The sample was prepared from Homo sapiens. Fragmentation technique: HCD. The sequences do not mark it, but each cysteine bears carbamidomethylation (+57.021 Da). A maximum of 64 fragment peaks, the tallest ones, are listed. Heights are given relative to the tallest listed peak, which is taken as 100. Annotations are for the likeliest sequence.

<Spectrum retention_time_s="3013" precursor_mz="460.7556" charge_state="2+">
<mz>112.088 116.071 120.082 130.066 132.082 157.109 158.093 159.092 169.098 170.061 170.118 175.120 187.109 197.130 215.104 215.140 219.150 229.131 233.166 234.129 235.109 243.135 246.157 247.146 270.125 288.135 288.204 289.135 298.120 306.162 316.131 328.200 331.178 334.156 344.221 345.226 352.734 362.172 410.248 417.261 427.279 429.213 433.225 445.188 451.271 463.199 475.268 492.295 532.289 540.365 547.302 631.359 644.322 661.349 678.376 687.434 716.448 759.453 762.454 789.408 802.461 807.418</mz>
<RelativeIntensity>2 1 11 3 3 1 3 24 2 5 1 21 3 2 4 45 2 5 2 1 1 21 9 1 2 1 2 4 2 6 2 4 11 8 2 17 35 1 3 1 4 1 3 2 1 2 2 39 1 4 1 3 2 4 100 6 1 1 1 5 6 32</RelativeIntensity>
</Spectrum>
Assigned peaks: 678.38 [y5] | 215.14 [a2] | 492.30 [y4] | 807.42 [y6] | 159.09 [immonium W] | 175.12 [y1] | 243.14 [b2] | 345.23 [y3] | 331.18 [y5-NH3 2+] | 120.08 [immonium F] | 246.16 [y2] | 334.16 [WF internal] | 306.16 [WF-CO internal] | 229.13 [y2-NH3] | 789.41 [y6-H2O] | 328.20 [y3-NH3] | 661.35 [y5-NH3] | 158.09 [y1-NH3] | 433.23 [WFV internal] | 475.27 [y4-NH3] | 298.12 [EW-H2O internal] | 219.15 [FV-CO internal] | 445.19 [EWF-H2O internal] | 316.13 [EW internal] | 112.09 [immonium R-NH3] | 463.20 [EWF internal] | 288.14 [EW-CO internal] | 247.15 [FV internal] | 157.11 [y1-H2O] | 429.21 [b3]
Best hit: IEWFVAR
Est. probability: 99%
Competing matches: none found
Mods: none | Elemental formula: C45H65N11O10 | Calculated mass: 919.4916 Da | Cleavages seen: 6 of 6 | Protein: Epidermal growth factor receptor kinase substrate 8-like protein 2 (EPS8L2, Q9H6S3) | Location: 266-272 | Species: Homo sapiens | Neutral mass: 919.497 Da | Residues the ladder does not order: none